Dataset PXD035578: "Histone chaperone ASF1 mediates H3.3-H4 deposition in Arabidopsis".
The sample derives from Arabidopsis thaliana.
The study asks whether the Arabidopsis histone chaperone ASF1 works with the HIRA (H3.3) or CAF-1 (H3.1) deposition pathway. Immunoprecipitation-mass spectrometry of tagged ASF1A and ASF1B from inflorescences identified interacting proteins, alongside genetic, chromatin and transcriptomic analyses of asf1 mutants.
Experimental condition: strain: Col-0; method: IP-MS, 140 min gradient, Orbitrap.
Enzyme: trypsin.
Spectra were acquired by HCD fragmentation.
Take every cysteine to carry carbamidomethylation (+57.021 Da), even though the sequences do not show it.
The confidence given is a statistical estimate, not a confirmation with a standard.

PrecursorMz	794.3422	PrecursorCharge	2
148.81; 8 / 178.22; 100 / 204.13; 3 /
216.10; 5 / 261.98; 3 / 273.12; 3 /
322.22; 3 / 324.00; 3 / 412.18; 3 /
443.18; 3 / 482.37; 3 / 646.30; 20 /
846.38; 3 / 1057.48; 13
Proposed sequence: TNGEEPNAEPETDGK (highly likely, 90%)
Formula: C63H98N18O30
Monoisotopic mass: 1586.6696 Da
Precursor error: +0.1 ppm
Matched intensity: 27%
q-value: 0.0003
Observed mass: 1586.670 Da
Assignments: b2 = 216.10, b3 = 273.12, internal-EPNA = 412.18, y6 = 646.30, y8 = 846.38, y10 = 1057.48